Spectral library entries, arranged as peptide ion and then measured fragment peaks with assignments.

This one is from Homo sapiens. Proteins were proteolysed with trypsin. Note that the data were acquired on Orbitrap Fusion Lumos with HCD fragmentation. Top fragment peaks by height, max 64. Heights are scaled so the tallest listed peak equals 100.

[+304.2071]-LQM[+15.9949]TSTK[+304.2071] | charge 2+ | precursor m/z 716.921
178.404 ... 8.0
178.411 ... 23.0
199.788 ... 1.2
230.170 ... 6.8
232.177 ... 2.4
233.180 ... 3.5
305.214 ... 6.7 intact tag
388.288 ... 1.7
390.304 ... 5.3 a1
418.299 ... 16.1 b1
451.320 ... 8.2 y1
518.362 ... 4.3 a2
546.358 ... 8.3 b2
552.368 ... 5.8 y2
629.395 ... 2.8 b3-CH4SO
639.400 ... 11.0 y3
642.395 ... 4.7
649.401 ... 1.2
662.909 ... 2.4
675.916 ... 1.8
676.411 ... 2.9
684.921 ... 100.0 precursor-CH4SO++
685.382 ... 1.1
693.393 ... 1.8 b3
707.914 ... 1.8 precursor-H2O++
709.408 ... 3.3
723.421 ... 1.9 y4-NH3
730.443 ... 2.1 b4-CH4SO
740.448 ... 7.1 y4
748.417 ... 2.2
794.440 ... 1.8 b4
817.474 ... 2.2 b5-CH4SO
823.485 ... 7.1 y5-CH4SO
881.473 ... 1.6 b5
887.483 ... 2.6 y5
918.523 ... 1.9 b6-CH4SO
934.517 ... 2.4
936.532 ... 1.3
951.542 ... 8.0 y6-CH4SO
982.525 ... 1.1 b6
998.516 ... 1.2 y6-NH3
1015.540 ... 3.0 y6
1064.628 ... 3.9
1128.627 ... 1.1
1136.662 ... 2.6
1139.670 ... 2.6
1190.677 ... 2.5
1193.686 ... 1.4
1195.703 ... 2.0
1196.690 ... 1.1
1203.668 ... 1.4
1206.706 ... 4.7
1207.700 ... 20.0
1208.697 ... 22.3
1211.708 ... 15.1
1213.715 ... 20.8
1254.680 ... 1.4
1259.697 ... 1.2
1270.702 ... 1.5
1271.699 ... 7.8
1272.697 ... 8.5
1275.706 ... 5.0
1276.709 ... 7.0
1277.714 ... 9.1
Estimated confidence: 0.99

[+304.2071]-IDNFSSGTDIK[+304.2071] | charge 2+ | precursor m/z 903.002
178.404 ... 53.8
178.411 ... 100.0
183.149 ... 16.4
211.144 ... 9.3
230.170 ... 37.3
232.177 ... 10.7
233.180 ... 12.4
272.171 ... 10.8
305.214 ... 26.1 intact tag
390.304 ... 19.1 a1
404.283 ... 8.2
413.203 ... 18.3
418.299 ... 40.1 b1
451.320 ... 73.1 y1
518.327 ... 8.7
533.326 ... 50.3 b2
564.404 ... 66.1 y2
647.369 ... 27.5 b3
665.362 ... 7.2
679.431 ... 16.6 y3
694.406 ... 8.2
714.447 ... 7.9
766.442 ... 15.1 a4
778.444 ... 8.9
780.479 ... 8.6 y4
794.437 ... 25.3 b4
827.531 ... 12.7
837.500 ... 28.4 y5
871.007 ... 52.2
881.471 ... 25.9 b5
891.529 ... 19.5
893.996 ... 19.1 precursor-H2O++
894.489 ... 23.3 precursor-NH3++
909.497 ... 17.9
924.531 ... 26.0 y6
968.500 ... 12.2 b6
977.542 ... 13.0
1011.564 ... 37.0 y7
1025.522 ... 9.8 b7
1046.553 ... 7.3
1126.569 ... 9.4 b8
1158.631 ... 16.3 y8
1192.632 ... 11.2
1223.586 ... 8.9 b9-H2O
1241.597 ... 76.1 b9
1272.675 ... 35.2 y9
1279.663 ... 33.0
1354.680 ... 29.3 b10
1387.701 ... 31.3 y10
1392.748 ... 8.9
1500.787 ... 13.4
1575.828 ... 11.5
1579.868 ... 7.8
1585.888 ... 7.8
1594.806 ... 16.4
1626.841 ... 13.5
1630.848 ... 10.2
1631.854 ... 11.3
1642.866 ... 11.9
1643.859 ... 55.7
1644.858 ... 71.7
1647.866 ... 45.3
1648.870 ... 54.6
1649.875 ... 77.0
Estimated confidence: 0.99

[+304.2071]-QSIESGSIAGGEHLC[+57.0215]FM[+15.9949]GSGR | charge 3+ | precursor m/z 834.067
110.071 ... 6.0 H immonium
175.119 ... 2.3 y1
178.400 ... 6.7
178.405 ... 100.0
178.412 ... 88.2
178.416 ... 7.3
199.790 ... 2.4
214.082 ... 3.2
376.193 ... 3.4 y4
381.719 ... 3.3
425.237 ... 2.6
427.194 ... 3.4
433.273 ... 4.3 b1
444.741 ... 5.9
451.321 ... 3.5
459.232 ... 2.7 y5-CH4SO
488.258 ... 4.5
520.305 ... 3.0 b2
540.739 ... 6.5 y9++
577.098 ... 2.5
606.301 ... 2.7 y6-CH4SO
630.285 ... 2.5 y12-CH4SO++
633.389 ... 7.2 b3
662.280 ... 3.4 y12++
665.799 ... 2.5
698.301 ... 2.3
726.466 ... 5.7
762.431 ... 9.4 b4
765.396 ... 5.5
766.331 ... 8.5 y7-CH4SO
777.088 ... 8.7
779.396 ... 9.2 b13++
798.422 ... 10.3
802.455 ... 2.6
807.067 ... 3.8
812.735 ... 14.5 precursor-CH4SO+++
828.394 ... 2.9 precursor-NH3+++
830.327 ... 6.6 y7
836.437 ... 2.7
849.465 ... 2.4 b5
879.414 ... 8.5 y8-CH4SO
906.483 ... 3.3 b6
916.453 ... 2.4
929.140 ... 2.7
929.200 ... 3.3
943.411 ... 6.4 y8
975.502 ... 12.5 b7-H2O
993.516 ... 14.5 b7
1016.472 ... 6.2 y9-CH4SO
1087.072 ... 2.9
1087.570 ... 6.1
1106.600 ... 5.0 b8
1138.531 ... 2.3
1141.039 ... 3.4
1177.637 ... 3.8 b9
1202.537 ... 3.2 y11-CH4SO
1259.557 ... 11.2 y12-CH4SO
1275.703 ... 2.4
1323.552 ... 5.1 y12
1330.596 ... 8.8 y13-CH4SO
1394.593 ... 6.4 y13
1420.723 ... 4.0 b12
1821.102 ... 5.2
1856.818 ... 2.4
Estimated confidence: 0.99

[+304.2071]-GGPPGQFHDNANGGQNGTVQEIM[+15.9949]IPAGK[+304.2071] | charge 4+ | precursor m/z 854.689
141.102 ... 3.3
149.515 ... 3.1
149.525 ... 5.0
149.530 ... 5.0
149.535 ... 5.5
149.540 ... 13.2
149.546 ... 13.2
149.551 ... 5.6
149.556 ... 5.3
149.561 ... 5.1
149.566 ... 3.0
149.571 ... 3.1
178.410 ... 7.0
180.102 ... 3.0
228.134 ... 3.0 int VQ
233.132 ... 4.5 int IM[+15.9949]-CO
258.108 ... 7.0 int QE
261.127 ... 4.5 int IM[+15.9949]
338.720 ... 18.9 y4++
372.159 ... 3.4 int EIM[+15.9949]-H2O
390.169 ... 2.9 int EIM[+15.9949]
419.258 ... 5.4 b2
451.320 ... 4.4 y1
500.217 ... 3.0
508.342 ... 19.7 y2
518.228 ... 3.5 int QEIM[+15.9949]
579.379 ... 12.7 y3
637.300 ... 5.6
656.322 ... 5.1 b10++
659.307 ... 3.5
664.980 ... 3.1
665.311 ... 4.4
675.429 ... 4.7
676.431 ... 100.0 y4
691.843 ... 6.0 b11++
748.864 ... 8.8 b12++
777.375 ... 5.2 b13++
784.034 ... 4.5
789.516 ... 7.7 y5
789.706 ... 5.0
798.443 ... 4.5 b6
805.885 ... 7.5 b14++
869.914 ... 14.8 b15++
872.553 ... 3.6 y6-CH4SO
918.424 ... 2.9 b16-NH3++
926.936 ... 8.8 b16++
936.550 ... 5.9 y6
945.511 ... 5.3 b7
955.446 ... 7.1 b17++
983.962 ... 4.2
988.452 ... 6.3
996.965 ... 17.1 b18-H2O++
1005.970 ... 12.5 b18++
1033.495 ... 2.8
1046.499 ... 7.1 b19-H2O++
1046.998 ... 11.2 b19-NH3++
1055.504 ... 9.2 b19++
1082.570 ... 3.4 b8
1111.022 ... 2.9 b20-NH3++
1119.533 ... 5.0 b20++
1175.545 ... 4.3 b21-NH3++
1184.054 ... 8.2 b21++
1197.597 ... 2.8 b9
1241.098 ... 3.0
Estimated confidence: 0.99

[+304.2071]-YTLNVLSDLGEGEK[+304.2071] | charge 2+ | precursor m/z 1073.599
119.343 ... 4.0
178.400 ... 3.5
178.406 ... 100.0
178.413 ... 31.7
178.416 ... 4.5
230.170 ... 18.3
232.177 ... 4.5
233.180 ... 7.1
305.214 ... 14.4 intact tag
388.288 ... 4.1
440.283 ... 10.5 a1
451.320 ... 35.7 y1
468.278 ... 36.9 b1
541.331 ... 3.3 a2
569.326 ... 23.8 b2
580.363 ... 8.8 y2
637.384 ... 31.3 y3
654.414 ... 5.2 a3
664.400 ... 5.3 b3-H2O
682.410 ... 16.8 b3
766.426 ... 9.0 y4
768.457 ... 5.2 a4
796.452 ... 38.4 b4
823.448 ... 29.6 y5
867.526 ... 8.9 a5
895.521 ... 42.5 b5
936.532 ... 32.7 y6
1008.605 ... 21.7 b6
1051.559 ... 13.2 y7
1065.092 ... 17.2 precursor-NH3++
1095.636 ... 5.8 b7
1096.638 ... 6.9 b7 isotope
1120.580 ... 3.0 y8-H2O
1138.589 ... 27.3 y8
1193.648 ... 4.8 b8-NH3
1210.663 ... 25.3 b8
1211.666 ... 28.5 b8 isotope
1251.674 ... 23.3 y9
1252.678 ... 24.2 y9 isotope
1323.747 ... 5.5 b9
1324.749 ... 11.5
1350.745 ... 5.9 y10
1351.746 ... 9.1 y10 isotope
1380.766 ... 3.9 b10
1381.772 ... 6.2 b10 isotope
1464.786 ... 8.2 y11
1465.789 ... 15.4
1509.813 ... 6.1 b11
1510.815 ... 10.9 b11 isotope
1577.870 ... 3.8 y12
1578.869 ... 8.2
1661.897 ... 3.1 y13-NH3
1678.911 ... 5.2 y13
1679.918 ... 10.4
1696.875 ... 7.5
1821.110 ... 5.0
1842.979 ... 4.5
1918.029 ... 6.0
1968.041 ... 3.4
1969.038 ... 5.9
1985.059 ... 6.8
1986.053 ... 21.8
1990.064 ... 18.1
1991.066 ... 24.8
Estimated confidence: 0.99